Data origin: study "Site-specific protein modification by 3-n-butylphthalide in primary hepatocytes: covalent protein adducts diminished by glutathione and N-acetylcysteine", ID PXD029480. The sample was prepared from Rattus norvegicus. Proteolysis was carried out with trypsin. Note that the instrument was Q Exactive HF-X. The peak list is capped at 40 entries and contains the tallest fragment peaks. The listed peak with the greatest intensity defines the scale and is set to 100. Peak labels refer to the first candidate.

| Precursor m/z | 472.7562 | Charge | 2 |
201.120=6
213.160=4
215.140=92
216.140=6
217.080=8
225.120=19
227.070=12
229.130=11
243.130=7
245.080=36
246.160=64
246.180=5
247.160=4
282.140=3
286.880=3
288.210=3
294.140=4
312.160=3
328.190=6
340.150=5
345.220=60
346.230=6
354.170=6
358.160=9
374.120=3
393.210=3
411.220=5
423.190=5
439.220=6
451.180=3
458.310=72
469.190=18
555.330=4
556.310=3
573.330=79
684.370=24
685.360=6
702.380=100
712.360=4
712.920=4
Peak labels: 246.160 is y2; 345.220 is y3; 458.310 is y4; 573.330 is y5; 702.380 is y6; 243.130 is b2; 229.130 is y2-NH3; 555.330 is y5-H2O; 556.310 is y5-NH3; 684.370 is y6-H2O; 685.360 is y6-NH3; 225.120 is b2-H2O; 354.170 is b3-H2O; 469.190 is b4-H2O; 215.140 is a2; 213.160 is internal LV; 340.150 is internal IED-H2O; 358.160 is internal IED
Proposed peptide: EIEDLVAR, 0.99
PTMs: none | Molecular formula: C40H69N11O15 | Calculated monoisotopic mass: 943.4975 Da | Mass error: +0.4 ppm | Share of listed intensity explained: 81% | Bonds covered: 5 of 7 | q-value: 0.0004 | Protein match: Dolichyl-diphosphooligosaccharide--protein glycosyltransferase subunit 2 (Rpn2, P25235)